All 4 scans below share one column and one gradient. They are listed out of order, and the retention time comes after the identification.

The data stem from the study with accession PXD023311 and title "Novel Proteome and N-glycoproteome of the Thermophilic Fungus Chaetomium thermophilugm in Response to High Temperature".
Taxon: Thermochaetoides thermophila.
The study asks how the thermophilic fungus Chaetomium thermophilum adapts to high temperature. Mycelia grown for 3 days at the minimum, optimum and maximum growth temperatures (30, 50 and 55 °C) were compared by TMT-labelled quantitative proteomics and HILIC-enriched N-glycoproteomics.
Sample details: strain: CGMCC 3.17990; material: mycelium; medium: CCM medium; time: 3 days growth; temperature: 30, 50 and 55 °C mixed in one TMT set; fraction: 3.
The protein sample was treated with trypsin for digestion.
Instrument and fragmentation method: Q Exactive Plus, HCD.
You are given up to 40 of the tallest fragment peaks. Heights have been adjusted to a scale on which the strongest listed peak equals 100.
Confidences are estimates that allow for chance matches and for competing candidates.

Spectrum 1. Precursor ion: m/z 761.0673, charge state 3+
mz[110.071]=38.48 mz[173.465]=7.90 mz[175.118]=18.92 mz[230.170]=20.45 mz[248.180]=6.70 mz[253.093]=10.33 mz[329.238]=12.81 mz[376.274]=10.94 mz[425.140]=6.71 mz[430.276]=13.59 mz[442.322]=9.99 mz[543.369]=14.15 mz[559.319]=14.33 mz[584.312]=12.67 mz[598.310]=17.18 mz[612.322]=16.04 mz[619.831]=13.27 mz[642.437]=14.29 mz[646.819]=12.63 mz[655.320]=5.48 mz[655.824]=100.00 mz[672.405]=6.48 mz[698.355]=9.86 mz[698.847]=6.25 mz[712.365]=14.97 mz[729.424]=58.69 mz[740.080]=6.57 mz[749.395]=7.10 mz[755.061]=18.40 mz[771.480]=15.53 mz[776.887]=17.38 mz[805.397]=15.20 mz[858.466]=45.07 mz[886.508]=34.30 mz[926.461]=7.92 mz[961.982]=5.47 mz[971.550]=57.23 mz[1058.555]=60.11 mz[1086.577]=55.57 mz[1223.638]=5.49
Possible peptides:
- [+229.1629]-VLTVEDGDHDLEGIEAAIR [confident]
Peak annotations: 110.071 -> imm H; 175.118 -> y1; 230.170 -> cleaved tag; 253.093 -> int DH; 329.238 -> b1; 425.140 -> int DGDH; 430.276 -> y4; 442.322 -> b2; 543.369 -> b3; 559.319 -> y5; 598.310 -> b9++; 612.322 -> y11++; 642.437 -> b4; 646.819 -> b10-H2O++; 655.824 -> b10++; 672.405 -> y6; 712.365 -> b11++; 729.424 -> y7; 755.061 -> precursor-H2O+++; 771.480 -> b5; 776.887 -> b12++; 805.397 -> b13++; 858.466 -> y8; 886.508 -> b6; 926.461 -> b15++; 961.982 -> b16++; 971.550 -> y9; 1058.555 -> b8; 1086.577 -> y10; 1223.638 -> y11
Recorded at 29.7 min

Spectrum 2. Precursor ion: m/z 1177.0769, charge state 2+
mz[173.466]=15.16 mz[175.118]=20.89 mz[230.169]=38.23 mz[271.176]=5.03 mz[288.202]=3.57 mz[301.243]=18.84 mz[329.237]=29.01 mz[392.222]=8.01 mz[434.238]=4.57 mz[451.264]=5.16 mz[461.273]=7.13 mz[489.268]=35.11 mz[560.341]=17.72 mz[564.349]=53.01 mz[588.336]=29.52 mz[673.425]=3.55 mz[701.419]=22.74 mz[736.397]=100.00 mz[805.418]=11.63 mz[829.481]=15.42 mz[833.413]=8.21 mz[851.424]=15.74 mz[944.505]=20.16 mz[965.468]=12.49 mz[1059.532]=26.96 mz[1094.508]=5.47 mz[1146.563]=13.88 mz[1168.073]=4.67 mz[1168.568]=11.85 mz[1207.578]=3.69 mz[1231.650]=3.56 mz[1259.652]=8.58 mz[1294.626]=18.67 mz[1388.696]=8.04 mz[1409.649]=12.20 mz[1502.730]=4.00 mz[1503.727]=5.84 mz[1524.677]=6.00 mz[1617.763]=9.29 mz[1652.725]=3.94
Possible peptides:
- [+229.1629]-VC[+57.0215]VLQDDSIENN[+0.9840]GDLYIR [confident]
Peak annotations: 175.118 -> y1; 230.169 -> cleaved tag; 271.176 -> y2-NH3; 288.202 -> y2; 301.243 -> a1; 329.237 -> b1; 434.238 -> y3-NH3; 451.264 -> y3; 461.273 -> a2; 489.268 -> b2; 560.341 -> a3; 564.349 -> y4; 588.336 -> b3; 673.425 -> a4; 701.419 -> b4; 736.397 -> y6; 829.481 -> b5; 833.413 -> y7-H2O; 851.424 -> y7; 944.505 -> b6; 965.468 -> y8; 1059.532 -> b7; 1094.508 -> y9; 1146.563 -> b8; 1168.073 -> precursor-H2O++; 1168.568 -> precursor-NH3++; 1231.650 -> a9; 1259.652 -> b9; 1294.626 -> y11; 1388.696 -> b10; 1409.649 -> y12; 1502.730 -> b11; 1503.727 -> b11 M+1; 1524.677 -> y13; 1617.763 -> b12; 1652.725 -> y14
Recorded at 27.1 min

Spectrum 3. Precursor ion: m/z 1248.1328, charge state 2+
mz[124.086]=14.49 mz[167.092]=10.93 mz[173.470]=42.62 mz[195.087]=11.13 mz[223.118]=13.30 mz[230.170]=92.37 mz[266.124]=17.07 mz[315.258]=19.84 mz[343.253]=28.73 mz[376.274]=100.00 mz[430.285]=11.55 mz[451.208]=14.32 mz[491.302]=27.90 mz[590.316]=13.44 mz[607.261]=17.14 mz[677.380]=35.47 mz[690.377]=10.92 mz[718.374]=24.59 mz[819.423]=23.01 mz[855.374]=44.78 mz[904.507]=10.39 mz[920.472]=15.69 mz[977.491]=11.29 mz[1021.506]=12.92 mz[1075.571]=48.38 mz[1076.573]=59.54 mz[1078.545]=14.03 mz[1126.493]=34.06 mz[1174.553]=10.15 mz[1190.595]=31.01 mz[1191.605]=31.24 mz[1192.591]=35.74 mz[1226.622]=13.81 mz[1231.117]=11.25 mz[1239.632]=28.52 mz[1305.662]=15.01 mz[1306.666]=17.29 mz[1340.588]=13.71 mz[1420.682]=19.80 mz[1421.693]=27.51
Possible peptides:
- [+229.1629]-ISC[+57.0215]QTTGTNIN[+0.9840]GNNLWDK[+229.1629] [confident]
Peak annotations: 230.170 -> cleaved tag; 315.258 -> a1; 343.253 -> b1; 376.274 -> y1; 430.285 -> b2; 491.302 -> y2; 590.316 -> b3; 677.380 -> y3; 690.377 -> a4; 718.374 -> b4; 819.423 -> b5; 904.507 -> y5; 920.472 -> b6; 977.491 -> b7; 1075.571 -> y7; 1076.573 -> y7 M+1; 1078.545 -> b8; 1190.595 -> y8; 1191.605 -> y8 M+1; 1192.591 -> b9; 1305.662 -> b10; 1306.666 -> b10 M+1; 1420.682 -> b11; 1421.693 -> b11 M+1
Recorded at 24.5 min

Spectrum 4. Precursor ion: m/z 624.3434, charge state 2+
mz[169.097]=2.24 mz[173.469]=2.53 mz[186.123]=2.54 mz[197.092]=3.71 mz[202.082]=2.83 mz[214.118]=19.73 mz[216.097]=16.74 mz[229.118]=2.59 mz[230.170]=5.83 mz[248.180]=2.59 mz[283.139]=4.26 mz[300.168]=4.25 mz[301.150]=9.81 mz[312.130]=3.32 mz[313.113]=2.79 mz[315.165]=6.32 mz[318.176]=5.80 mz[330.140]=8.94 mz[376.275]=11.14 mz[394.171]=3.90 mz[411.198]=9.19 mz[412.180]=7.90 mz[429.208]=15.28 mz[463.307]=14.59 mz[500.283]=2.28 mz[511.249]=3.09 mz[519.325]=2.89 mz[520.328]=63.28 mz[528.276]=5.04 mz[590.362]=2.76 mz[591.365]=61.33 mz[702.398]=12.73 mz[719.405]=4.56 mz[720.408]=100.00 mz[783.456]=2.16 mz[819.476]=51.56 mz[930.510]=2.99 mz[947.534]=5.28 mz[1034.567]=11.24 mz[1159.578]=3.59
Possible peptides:
- VNSQVEAGSK[+229.1629] [confident]
Peak annotations: 186.123 -> a2; 197.092 -> b2-NH3; 202.082 -> int NS; 214.118 -> b2; 216.097 -> int SQ; 229.118 -> int VE; 230.170 -> cleaved tag; 283.139 -> b3-H2O; 301.150 -> b3; 312.130 -> int NSQ-H2O; 315.165 -> int SQV; 330.140 -> int NSQ; 376.275 -> y1; 411.198 -> b4-H2O; 412.180 -> b4-NH3; 429.208 -> b4; 463.307 -> y2; 500.283 -> a5; 511.249 -> b5-NH3; 520.328 -> y3; 528.276 -> b5; 591.365 -> y4; 702.398 -> y5-H2O; 720.408 -> y5; 819.476 -> y6; 930.510 -> y7-NH3; 947.534 -> y7; 1034.567 -> y8
Recorded at 7.5 min